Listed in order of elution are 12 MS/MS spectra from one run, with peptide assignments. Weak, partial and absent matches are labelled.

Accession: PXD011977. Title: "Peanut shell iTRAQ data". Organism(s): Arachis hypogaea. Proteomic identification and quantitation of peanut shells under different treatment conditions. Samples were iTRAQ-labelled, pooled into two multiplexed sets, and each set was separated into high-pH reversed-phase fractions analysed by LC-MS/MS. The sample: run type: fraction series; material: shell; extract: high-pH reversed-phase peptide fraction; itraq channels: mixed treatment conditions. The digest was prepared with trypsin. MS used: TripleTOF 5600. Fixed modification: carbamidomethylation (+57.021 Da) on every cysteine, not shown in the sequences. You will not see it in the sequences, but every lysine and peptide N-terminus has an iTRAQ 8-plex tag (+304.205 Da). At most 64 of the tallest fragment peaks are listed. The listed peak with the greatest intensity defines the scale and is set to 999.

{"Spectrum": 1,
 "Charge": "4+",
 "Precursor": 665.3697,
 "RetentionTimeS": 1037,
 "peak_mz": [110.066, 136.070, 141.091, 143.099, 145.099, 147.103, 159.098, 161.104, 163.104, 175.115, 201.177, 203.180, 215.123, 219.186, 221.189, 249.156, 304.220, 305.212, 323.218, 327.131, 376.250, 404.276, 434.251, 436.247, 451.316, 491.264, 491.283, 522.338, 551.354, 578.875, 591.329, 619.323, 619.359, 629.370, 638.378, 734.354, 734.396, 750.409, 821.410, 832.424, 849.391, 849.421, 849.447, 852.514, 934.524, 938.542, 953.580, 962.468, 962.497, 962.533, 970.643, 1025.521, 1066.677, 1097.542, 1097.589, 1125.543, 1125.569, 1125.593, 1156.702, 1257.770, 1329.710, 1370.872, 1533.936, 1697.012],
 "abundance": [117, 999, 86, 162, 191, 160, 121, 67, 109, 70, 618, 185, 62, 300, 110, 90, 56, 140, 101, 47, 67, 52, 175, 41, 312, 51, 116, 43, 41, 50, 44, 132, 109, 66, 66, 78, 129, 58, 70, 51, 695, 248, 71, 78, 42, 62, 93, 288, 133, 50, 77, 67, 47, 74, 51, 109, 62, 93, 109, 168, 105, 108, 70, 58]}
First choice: EGQN[+0.9840]DIYYITGESKK [0.95]
PTMs: deamidation on N4
Observed mass: 2657.450 Da
Stretches of unproven order: G11-E12, S13-K14
Matched peaks: whole tag at 305.212; b1 at 434.251; y1 at 451.316; b2 at 491.283; a3 at 591.329; b3 at 619.323; y6(2+) at 629.370; b4 at 734.354; b5 at 849.391; b6 at 962.468; y3 at 970.643; a7 at 1097.542; b7 at 1125.543; y5 at 1156.702; y6 at 1257.770; prec(2+) at 1329.710; y7 at 1370.872; y8 at 1533.936

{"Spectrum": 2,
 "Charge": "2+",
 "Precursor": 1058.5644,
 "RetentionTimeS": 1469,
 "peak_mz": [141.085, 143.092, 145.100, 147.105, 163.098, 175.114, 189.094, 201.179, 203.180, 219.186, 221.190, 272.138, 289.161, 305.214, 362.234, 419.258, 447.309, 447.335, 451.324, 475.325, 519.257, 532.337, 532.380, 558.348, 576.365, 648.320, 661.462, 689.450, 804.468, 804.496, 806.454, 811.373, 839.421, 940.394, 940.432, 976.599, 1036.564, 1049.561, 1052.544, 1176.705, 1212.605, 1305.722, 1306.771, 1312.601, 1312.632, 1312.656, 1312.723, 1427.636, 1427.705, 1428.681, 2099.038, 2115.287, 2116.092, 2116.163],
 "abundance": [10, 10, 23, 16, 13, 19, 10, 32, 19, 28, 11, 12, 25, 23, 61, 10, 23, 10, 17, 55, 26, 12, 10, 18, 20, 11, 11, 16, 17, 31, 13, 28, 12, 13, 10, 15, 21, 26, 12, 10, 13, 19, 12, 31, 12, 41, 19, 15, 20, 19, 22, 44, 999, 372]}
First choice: GITIN[+0.9840]TATVEYETENR [0.90]
PTMs: deamidation on N5
Observed mass: 2115.114 Da
Stretches of unproven order: T6-V9, Y11-E12, T13-E14, N15-R16
Matched peaks: y2-17 at 272.138; y2 at 289.161; whole tag at 305.214; b1 at 362.234; b2 at 475.325; y4 at 519.257; b3-18 at 558.348; b3 at 576.365; b4 at 689.450; b5 at 804.468; y6 at 811.373; y7 at 940.394; b10 at 1305.722; y11 at 1312.601; y12 at 1427.636

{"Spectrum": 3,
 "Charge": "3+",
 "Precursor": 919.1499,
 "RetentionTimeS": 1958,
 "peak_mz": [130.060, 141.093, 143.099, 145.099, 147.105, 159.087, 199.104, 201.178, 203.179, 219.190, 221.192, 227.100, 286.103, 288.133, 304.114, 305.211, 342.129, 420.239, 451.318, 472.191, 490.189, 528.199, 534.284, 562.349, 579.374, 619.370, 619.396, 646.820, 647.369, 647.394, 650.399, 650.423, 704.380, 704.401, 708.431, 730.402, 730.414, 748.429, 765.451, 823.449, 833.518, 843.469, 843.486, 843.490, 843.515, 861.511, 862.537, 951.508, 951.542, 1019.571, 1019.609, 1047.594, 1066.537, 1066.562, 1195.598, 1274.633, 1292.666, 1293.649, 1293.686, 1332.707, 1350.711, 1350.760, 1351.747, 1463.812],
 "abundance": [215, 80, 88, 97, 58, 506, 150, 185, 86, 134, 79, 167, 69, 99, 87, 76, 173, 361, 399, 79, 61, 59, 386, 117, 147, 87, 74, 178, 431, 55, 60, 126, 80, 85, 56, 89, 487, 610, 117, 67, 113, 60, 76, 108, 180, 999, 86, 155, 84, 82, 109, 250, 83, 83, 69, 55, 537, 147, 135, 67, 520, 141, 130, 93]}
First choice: DNLTLWTSDIPEDGADEQK [0.85]; or DNLTLWTSDIPEDGEDAQK [0.05]
PTMs: only the fixed ones
Observed mass: 2754.428 Da
Stretches of unproven order: T7-D9, G14-A15
Matched peaks for the leading candidate: int(TSD-18) at 286.103; int(WT) at 288.133; int(TSD) at 304.114; int(PED) at 342.129; b1 at 420.239; y1 at 451.318; b2 at 534.284; y2-17 at 562.349; y2 at 579.374; a3 at 619.370; y9(2+) at 646.820; b3 at 647.369; y3 at 708.431; b4-18 at 730.402; b4 at 748.429; y4 at 823.449; b5-18 at 843.486; b5 at 861.511; y6 at 951.508; b6 at 1047.594; y7 at 1066.537; y8 at 1195.598; y9-18 at 1274.633; b9 at 1350.711

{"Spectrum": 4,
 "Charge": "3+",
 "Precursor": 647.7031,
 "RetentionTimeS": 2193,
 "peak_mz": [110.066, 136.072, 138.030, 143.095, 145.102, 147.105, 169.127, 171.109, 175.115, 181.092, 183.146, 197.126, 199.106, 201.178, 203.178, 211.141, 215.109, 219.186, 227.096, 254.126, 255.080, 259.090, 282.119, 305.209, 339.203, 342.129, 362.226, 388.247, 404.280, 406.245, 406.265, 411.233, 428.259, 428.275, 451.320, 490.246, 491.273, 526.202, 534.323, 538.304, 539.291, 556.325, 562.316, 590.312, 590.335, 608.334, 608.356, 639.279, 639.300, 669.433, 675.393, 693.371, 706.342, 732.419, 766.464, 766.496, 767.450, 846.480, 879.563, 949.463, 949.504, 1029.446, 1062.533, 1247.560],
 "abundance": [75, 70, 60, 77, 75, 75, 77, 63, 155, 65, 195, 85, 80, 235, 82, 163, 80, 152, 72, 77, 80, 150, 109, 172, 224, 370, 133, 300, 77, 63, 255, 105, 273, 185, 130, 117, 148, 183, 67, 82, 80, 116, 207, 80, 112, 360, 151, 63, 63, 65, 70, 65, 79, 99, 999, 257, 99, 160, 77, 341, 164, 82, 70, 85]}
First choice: TW[+15.9949]PEDILPLQPVGR [0.75]
Observed mass: 1940.087 Da
Matched peaks: int(PLQ) at 339.203; b1 at 406.265; y4-17 at 411.233; y4 at 428.259; y5-17 at 539.291; y5 at 556.325; b2-18 at 590.335; b2 at 608.334; y7 at 766.464; y8 at 879.563; b5 at 949.463; b6 at 1062.533

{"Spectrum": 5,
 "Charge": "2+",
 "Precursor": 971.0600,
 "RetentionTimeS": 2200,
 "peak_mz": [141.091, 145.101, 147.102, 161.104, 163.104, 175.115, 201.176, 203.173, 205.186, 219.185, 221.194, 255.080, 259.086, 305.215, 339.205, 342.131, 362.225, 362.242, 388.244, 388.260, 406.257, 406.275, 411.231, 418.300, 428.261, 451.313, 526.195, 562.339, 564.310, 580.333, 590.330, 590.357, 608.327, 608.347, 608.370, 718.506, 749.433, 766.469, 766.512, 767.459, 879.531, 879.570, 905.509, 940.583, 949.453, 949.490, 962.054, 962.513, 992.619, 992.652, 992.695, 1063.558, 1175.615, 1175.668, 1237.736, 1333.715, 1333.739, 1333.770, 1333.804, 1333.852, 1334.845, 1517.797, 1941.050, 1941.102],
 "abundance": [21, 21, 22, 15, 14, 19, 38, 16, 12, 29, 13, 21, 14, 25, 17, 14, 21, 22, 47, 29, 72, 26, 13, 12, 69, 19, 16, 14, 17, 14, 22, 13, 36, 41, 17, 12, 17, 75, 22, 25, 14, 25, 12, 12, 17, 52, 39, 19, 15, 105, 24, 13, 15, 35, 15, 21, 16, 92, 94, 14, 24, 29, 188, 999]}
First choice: TW[+15.9949]PEDILPLQPVGR [0.40]
Observed mass: 1940.105 Da
Matched peaks: y1 at 175.115; b1 at 406.257; y4-17 at 411.231; y4 at 428.261; a2 at 580.333; b2-18 at 590.330; b2 at 608.327; y7-17 at 749.433; y8 at 879.531; b5 at 949.453; prec-17(2+) at 962.513; y9 at 992.619; b7 at 1175.615; y12 at 1333.739; y13-18 at 1517.797

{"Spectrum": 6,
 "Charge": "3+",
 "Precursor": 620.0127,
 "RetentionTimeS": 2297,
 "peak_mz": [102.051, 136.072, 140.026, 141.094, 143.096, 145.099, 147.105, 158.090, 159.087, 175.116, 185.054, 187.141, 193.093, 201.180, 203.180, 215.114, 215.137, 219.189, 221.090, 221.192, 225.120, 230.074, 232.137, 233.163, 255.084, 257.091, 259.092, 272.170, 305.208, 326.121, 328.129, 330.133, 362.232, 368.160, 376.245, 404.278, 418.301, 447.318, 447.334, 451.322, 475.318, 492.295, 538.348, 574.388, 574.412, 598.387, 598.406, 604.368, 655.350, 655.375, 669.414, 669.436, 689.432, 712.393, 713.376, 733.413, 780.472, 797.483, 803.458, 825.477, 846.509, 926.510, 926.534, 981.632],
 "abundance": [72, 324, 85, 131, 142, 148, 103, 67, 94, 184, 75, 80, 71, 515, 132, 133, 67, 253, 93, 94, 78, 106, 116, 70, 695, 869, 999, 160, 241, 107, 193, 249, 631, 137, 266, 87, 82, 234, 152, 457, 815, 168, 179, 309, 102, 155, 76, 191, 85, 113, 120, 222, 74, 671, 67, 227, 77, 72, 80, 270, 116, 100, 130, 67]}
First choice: GIVNN[+0.9840]ETLGYFIGR [0.55]; or GIVN[+0.9840]NETLGYFIGR [0.40]
Observed mass: 1857.016 Da
Matched peaks for the leading candidate: y1-17 at 158.090; y1 at 175.116; y2-17 at 215.114; y2 at 232.137; b1 at 362.232; int(GYF) at 368.160; a2 at 447.318; b2 at 475.318; y4 at 492.295; b3 at 574.388; y5 at 655.350; b5 at 803.458; y7 at 825.477; y8 at 926.510

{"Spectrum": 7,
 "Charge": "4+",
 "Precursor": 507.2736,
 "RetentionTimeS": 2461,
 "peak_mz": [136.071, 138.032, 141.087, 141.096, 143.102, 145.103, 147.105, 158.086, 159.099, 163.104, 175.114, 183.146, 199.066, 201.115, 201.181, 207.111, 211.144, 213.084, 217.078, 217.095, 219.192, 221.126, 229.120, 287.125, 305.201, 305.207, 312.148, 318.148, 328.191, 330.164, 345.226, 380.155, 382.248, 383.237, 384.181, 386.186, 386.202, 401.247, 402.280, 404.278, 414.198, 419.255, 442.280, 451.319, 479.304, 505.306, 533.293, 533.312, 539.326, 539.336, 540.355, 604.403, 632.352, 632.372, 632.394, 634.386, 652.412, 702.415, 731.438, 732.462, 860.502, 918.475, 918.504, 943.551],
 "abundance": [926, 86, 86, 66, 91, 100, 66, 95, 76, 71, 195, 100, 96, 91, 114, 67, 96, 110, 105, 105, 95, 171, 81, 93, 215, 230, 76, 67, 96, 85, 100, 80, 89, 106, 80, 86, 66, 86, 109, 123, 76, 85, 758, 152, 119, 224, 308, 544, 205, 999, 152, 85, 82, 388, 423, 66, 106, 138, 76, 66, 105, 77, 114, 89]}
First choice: PMVVETFSEYPPLGR [0.99]
PTMs: only the fixed ones
Observed mass: 2025.065 Da
Stretches of unproven order: P1-M2, T6-F7, S8-Y10, L13-R15
Matched peaks: int(VVE) at 328.191; y3 at 345.226; y4 at 442.280; a2 at 505.306; b2 at 533.312; y5 at 539.326; b3 at 632.372; b4 at 731.438; b5 at 860.502; y8 at 918.475

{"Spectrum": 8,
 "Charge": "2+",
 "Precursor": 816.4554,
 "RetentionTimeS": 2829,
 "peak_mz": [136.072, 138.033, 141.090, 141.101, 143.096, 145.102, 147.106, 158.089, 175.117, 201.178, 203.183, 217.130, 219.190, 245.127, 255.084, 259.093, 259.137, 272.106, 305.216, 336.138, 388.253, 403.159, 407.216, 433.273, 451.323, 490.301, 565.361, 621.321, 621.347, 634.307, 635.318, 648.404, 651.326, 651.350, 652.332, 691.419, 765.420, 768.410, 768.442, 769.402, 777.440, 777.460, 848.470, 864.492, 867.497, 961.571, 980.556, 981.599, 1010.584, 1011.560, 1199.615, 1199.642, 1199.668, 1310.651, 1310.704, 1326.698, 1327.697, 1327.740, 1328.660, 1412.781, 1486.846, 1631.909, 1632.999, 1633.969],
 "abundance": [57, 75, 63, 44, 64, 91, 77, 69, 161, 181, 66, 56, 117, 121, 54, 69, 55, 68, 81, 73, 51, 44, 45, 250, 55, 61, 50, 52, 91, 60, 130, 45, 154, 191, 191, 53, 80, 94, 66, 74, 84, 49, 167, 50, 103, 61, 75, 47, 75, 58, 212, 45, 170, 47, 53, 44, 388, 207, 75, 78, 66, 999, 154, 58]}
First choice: QGMFVIPFMTR isolated at M+1 [0.75]
Observed mass: 1630.896 Da (M+1 peak)
Matched peaks: y1 at 175.117; y2-17 at 259.137; whole tag at 305.216; b1 at 433.273; b2 at 490.301; b3 at 621.321; y5-17 at 634.307; y5 at 651.326; y5 13C at 652.332; b4 at 768.410; b6 at 980.556

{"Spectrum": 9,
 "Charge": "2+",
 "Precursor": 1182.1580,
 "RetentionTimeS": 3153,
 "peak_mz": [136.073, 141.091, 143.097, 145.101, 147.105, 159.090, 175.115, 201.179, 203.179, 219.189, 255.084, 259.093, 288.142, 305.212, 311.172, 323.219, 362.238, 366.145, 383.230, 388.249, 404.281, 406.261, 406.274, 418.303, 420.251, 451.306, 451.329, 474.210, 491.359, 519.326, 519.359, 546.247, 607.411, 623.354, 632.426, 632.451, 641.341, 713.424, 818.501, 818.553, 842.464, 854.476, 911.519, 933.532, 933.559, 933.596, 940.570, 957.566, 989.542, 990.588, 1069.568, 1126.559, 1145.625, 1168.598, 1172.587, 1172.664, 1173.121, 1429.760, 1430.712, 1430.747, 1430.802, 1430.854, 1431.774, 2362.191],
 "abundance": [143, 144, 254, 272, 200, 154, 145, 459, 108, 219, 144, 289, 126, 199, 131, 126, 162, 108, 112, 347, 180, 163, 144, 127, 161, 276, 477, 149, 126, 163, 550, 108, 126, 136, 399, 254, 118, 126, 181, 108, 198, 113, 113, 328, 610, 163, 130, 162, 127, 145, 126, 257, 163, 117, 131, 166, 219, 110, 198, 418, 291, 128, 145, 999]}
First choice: TIIWN[+0.9840]GPMGVFEFDK [0.90]
PTMs: deamidation on N5
Observed mass: 2362.301 Da
Stretches of unproven order: G6-M8, G9-V10, F13-K15
Matched peaks: immonium W at 159.090; whole tag at 305.212; b1 at 406.261; a2 at 491.359; b3 at 632.426; y3 at 713.424; b4 at 818.501; y4 at 842.464; b5 at 933.532; y5 at 989.542; y7 at 1145.625; prec-18(2+) at 1173.121; y10 at 1430.712

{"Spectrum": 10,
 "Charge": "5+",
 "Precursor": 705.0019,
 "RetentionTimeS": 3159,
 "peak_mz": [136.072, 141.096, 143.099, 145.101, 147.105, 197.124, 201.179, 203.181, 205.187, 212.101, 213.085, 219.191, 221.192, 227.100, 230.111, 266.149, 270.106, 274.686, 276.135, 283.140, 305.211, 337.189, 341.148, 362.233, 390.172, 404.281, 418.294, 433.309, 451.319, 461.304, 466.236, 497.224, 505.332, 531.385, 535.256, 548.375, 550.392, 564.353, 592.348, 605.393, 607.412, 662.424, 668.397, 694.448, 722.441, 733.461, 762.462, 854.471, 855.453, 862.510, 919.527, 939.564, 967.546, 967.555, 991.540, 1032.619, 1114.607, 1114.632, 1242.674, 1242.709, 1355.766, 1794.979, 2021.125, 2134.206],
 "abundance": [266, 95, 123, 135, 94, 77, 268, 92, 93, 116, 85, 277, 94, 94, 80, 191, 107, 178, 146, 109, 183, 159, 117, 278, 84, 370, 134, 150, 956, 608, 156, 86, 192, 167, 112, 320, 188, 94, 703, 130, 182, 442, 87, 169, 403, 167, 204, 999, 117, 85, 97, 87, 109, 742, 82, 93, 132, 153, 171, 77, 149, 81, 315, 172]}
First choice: GVMLGPDQPVILHMLDIPPAAESLN[+0.9840]GVK [0.90]
PTMs: deamidation on N25
Observed mass: 3519.973 Da
Stretches of unproven order: L4-G5, P6-D16, P18-L24
Matched peaks: int(PPAA) at 337.189; int(PDQ) at 341.148; b1 at 362.233; a2 at 433.309; y1 at 451.319; b2 at 461.304; int(PPAAE) at 466.236; int(HMLD) at 497.224; y2 at 550.392; a3 at 564.353; b3 at 592.348; y3 at 607.412; y4 at 722.441; b5 at 762.462; b16 at 2021.125; b17 at 2134.206

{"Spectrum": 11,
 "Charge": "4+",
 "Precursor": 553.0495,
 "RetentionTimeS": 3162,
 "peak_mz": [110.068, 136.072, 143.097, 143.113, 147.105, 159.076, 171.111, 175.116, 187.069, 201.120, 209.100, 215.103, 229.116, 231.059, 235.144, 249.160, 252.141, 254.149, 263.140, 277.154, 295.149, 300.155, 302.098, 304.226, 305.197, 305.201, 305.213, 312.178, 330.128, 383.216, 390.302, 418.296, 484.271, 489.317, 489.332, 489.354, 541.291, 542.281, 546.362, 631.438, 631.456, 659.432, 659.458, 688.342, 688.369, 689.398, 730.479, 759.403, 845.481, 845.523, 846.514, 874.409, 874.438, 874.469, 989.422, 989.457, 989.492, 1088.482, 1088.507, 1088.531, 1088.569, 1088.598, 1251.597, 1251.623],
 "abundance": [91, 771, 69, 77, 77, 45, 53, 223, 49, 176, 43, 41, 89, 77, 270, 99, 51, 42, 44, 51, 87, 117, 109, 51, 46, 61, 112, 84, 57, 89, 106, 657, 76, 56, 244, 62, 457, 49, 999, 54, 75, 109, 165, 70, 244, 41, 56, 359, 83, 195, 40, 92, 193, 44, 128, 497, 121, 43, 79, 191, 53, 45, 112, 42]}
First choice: LAGLADLYVN[+0.9840]DAFGTAHR [0.98]
PTMs: deamidation on N10
Observed mass: 2208.169 Da
Stretches of unproven order: D6-L7
Matched peaks: int(GT) at 159.076; y1 at 175.116; int(VN[+0.9840]) at 215.103; int(DL) at 229.116; int(N[+0.9840]D) at 231.059; int(YV-28) at 235.144; int(LY-28) at 249.160; int(YV) at 263.140; int(LY) at 277.154; y2-17 at 295.149; int(LAD) at 300.155; int(N[+0.9840]DA) at 302.098; whole tag at 305.213; y2 at 312.178; int(VN[+0.9840]D) at 330.128; y3 at 383.216; a1 at 390.302; b1 at 418.296; y4 at 484.271; b2 at 489.332; y5 at 541.291; b3 at 546.362; b4 at 659.432; y6 at 688.342; b5 at 730.479; y7 at 759.403; y8 at 874.409; y9 at 989.457; y10 at 1088.507; y11 at 1251.597

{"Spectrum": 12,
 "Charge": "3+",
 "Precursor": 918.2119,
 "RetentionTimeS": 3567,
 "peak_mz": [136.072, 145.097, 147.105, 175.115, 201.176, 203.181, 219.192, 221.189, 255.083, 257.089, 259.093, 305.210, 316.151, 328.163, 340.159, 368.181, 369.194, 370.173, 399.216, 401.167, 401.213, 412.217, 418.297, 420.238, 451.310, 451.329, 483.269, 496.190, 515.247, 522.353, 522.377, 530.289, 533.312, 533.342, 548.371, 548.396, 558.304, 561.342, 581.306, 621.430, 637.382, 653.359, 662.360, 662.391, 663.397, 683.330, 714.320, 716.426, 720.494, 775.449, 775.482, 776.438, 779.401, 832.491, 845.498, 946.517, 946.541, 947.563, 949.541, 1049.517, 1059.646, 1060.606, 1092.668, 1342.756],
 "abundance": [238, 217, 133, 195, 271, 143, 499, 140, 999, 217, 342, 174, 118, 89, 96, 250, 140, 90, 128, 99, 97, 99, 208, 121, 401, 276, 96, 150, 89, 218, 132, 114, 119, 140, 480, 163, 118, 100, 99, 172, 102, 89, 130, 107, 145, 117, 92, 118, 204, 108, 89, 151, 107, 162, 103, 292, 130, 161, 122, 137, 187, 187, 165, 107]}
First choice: LDELGNLITSLDAGDSIVVAK isolated at M+1 [0.90]
PTMs: only the fixed ones
Observed mass: 2751.614 Da (M+1 peak)
Stretches of unproven order: D2-E3, G5-N6, L7-A13, G14-I17
Matched peaks: b1 at 418.297; y1 at 451.310; y2 at 522.353; y3 at 621.430; b3 at 662.360; y4 at 720.494; b4 at 775.449; b6 at 946.517; y8 at 1092.668; b10-18 at 1342.756